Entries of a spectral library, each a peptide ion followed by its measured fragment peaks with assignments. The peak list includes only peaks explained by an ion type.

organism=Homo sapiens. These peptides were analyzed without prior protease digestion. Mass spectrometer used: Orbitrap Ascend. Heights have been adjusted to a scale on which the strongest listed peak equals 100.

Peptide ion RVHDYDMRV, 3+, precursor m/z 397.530
110.071	39	immonium H
120.081	24	b2-NH3^2
136.076	53	immonium Y
197.121	23	b3^2
256.177	25	b2
393.235	21	b3
393.681	19	b6^2
405.229	61	y3
508.263	100	b4
520.256	23	y4
683.319	26	y5
798.339	17	y6
How sure: almost certain, 99%

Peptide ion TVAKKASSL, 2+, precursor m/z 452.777
173.129	94	a2
201.124	21	b2
219.134	11	y2
352.719	22	y7^2
505.300	11	y5
633.391	15	y6
686.418	8	b7
704.431	100	y7
803.497	20	y8
How sure: almost certain, 99%

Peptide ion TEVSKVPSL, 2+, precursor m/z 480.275
132.102	9	y1
185.092	16	int PS
201.124	6	y2-H2O
203.103	100	a2
213.087	5	b2-H2O
216.134	10	int SK
219.134	9	y2
229.119	3	int EV
231.098	75	b2
297.193	5	int VSK-H2O
315.203	23	int VSK
316.187	56	y3
330.166	4	b3
414.272	65	int VSKV
415.255	9	y4
471.267	3	prec-H2O^2
543.353	5	y5
545.292	3	b5
612.375	3	y6-H2O
626.353	6	b6-H2O
630.383	36	y6
644.357	9	b6
711.440	4	y7-H2O
729.450	58	y7
810.430	3	b8-H2O
828.446	10	b8
858.490	3	y8
How sure: almost certain, 99%

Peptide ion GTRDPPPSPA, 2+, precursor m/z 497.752
187.108	95	y2
213.086	1	int DP
264.133	3	b5^2
303.654	3	b6-H2O^2
315.178	2	b3
361.185	3	b7^2
371.193	2	y4
395.696	6	b8-H2O^2
404.701	4	b8^2
430.204	34	b4
444.223	5	b9-H2O^2
468.246	3	y5
527.259	8	b5
565.298	3	y6
624.310	24	b6
780.398	16	a8
790.386	37	b8-H2O
808.396	100	b8
How sure: almost certain, 99%